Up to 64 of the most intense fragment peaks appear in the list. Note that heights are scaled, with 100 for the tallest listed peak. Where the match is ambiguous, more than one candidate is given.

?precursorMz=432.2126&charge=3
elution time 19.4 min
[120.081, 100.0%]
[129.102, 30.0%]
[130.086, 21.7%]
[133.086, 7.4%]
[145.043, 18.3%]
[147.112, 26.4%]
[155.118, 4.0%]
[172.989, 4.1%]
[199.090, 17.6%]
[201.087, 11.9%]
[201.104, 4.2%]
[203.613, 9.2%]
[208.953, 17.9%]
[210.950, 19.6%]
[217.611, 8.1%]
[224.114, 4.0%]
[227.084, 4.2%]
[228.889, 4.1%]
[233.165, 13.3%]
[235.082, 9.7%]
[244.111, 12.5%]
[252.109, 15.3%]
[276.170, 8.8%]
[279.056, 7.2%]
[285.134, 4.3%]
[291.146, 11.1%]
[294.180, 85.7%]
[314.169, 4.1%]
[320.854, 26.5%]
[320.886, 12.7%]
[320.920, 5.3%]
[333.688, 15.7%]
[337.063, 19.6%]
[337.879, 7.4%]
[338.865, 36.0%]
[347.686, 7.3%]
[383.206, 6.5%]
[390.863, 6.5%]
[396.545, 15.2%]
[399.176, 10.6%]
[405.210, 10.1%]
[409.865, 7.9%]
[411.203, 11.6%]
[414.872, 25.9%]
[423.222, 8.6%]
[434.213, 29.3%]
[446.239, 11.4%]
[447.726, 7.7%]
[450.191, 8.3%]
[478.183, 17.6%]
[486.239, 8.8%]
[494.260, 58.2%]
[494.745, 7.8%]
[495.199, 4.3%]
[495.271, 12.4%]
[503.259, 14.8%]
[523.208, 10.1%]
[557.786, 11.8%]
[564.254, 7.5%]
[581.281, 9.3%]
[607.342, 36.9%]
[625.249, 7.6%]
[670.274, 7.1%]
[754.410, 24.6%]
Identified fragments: y(1) +K 147.11, y(2) +F 294.18, y(3) +E 423.22, y(4) +A 494.26, y(5) +I 607.34, y(6) +F 754.41, y(7)(2+) +H 446.24, y(8)(2+) +N 503.26, y(1)-H2O 129.10, y(1)-NH3 130.09, y(2)-H2O 276.17, y(3)-H2O 405.21, y(8)-NH3(2+) 494.75, b(4)-H2O 523.21, b(5)-H2O 670.27, AE internal 201.09, NH-CO internal 224.11, NH internal 252.11, HF internal 285.13, IAE internal 314.17, NHF internal 399.18, imm. F 120.08
Top hit: (carb)-M(ox)VNHFIAEFK
Certainty: 0.99
PTMs: carbamylation on the N-terminus and oxidation on M1
Theoretical neutral mass: 1293.6176 Da
Error: -1.3 ppm
From protein: Heat shock cognate 71 kDa protein (HSPA8, P11142)
Observed mass: 1293.616 Da
Residues whose order the peaks leave open: M1-V2

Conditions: The sample analysed here came from Homo sapiens. Proteins were subjected to digestion with trypsin. Method used for fragmentation: HCD.